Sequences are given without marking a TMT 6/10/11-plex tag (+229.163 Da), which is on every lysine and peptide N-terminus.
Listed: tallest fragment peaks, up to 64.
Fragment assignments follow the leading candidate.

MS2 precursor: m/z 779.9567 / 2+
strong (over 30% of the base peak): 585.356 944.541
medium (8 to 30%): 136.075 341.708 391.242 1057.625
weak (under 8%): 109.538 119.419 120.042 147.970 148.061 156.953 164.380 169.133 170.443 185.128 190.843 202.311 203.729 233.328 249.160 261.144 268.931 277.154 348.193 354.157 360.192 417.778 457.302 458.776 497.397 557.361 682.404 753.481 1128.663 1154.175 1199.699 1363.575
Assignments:
136.075	immonium Y
148.061	y1
185.128	internal LA
249.160	internal YL-CO
261.144	y2
277.154	internal YL
348.193	internal YLA
360.192	internal PVY
457.302	b3
557.361	a5
585.356	b5
682.404	b6
944.541	b8
1057.625	b9
1128.663	b10
1199.699	b11
Candidate: VGAGAPVYLAAVLE, probability 99%
Modifications: only the fixed ones
Calculated mass: 1557.8969 Da
Mass error: +1.2 ppm
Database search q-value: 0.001
Observed mass: 1557.899 Da
Cleavage: one end was not made by the enzyme
Residues whose order the peaks leave open: V1-A3, G4-A5, V7-Y8

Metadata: The sample analysed here came from Canis lupus familiaris. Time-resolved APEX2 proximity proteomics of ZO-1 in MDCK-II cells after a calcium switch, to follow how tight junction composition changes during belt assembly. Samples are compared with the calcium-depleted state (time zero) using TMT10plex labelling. Sample details: strain: MDCK-II. The proteins underwent trypsin digestion. The measurements were made on Orbitrap Fusion Lumos.